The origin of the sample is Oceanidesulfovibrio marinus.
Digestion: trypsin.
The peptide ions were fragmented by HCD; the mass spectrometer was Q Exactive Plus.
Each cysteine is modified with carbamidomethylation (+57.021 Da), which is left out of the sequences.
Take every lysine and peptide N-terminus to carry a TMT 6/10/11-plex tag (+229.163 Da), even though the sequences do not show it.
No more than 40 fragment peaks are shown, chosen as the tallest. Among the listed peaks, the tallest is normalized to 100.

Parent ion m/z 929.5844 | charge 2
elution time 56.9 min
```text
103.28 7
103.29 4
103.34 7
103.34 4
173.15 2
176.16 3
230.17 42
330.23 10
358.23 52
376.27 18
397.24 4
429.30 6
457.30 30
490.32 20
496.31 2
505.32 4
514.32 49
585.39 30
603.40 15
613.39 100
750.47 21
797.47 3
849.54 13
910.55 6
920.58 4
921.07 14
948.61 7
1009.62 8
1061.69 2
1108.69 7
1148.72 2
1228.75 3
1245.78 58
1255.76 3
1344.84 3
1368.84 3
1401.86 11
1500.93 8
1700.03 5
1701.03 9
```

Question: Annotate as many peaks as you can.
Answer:
376.27 → y1
490.32 → y2
603.40 → y3
750.47 → y4
849.54 → y5
948.61 → y6
1061.69 → y7
1148.72 → y8
1245.78 → y9
1344.84 → y10
1401.86 → y11
1500.93 → y12
358.23 → b1
457.30 → b2
514.32 → b3
613.39 → b4
797.47 → b6
910.55 → b7
1009.62 → b8
1108.69 → b9
1255.76 → b10
1368.84 → b11
585.39 → y3-H2O
1228.75 → y9-NH3
496.31 → b3-H2O
330.23 → a1
429.30 → a2
920.58 → precursor-H2O^2+
921.07 → precursor-NH3^2+
397.24 → int VPSL
230.17 → intact tag

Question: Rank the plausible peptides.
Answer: QVGVPSLVVFLNK [99%]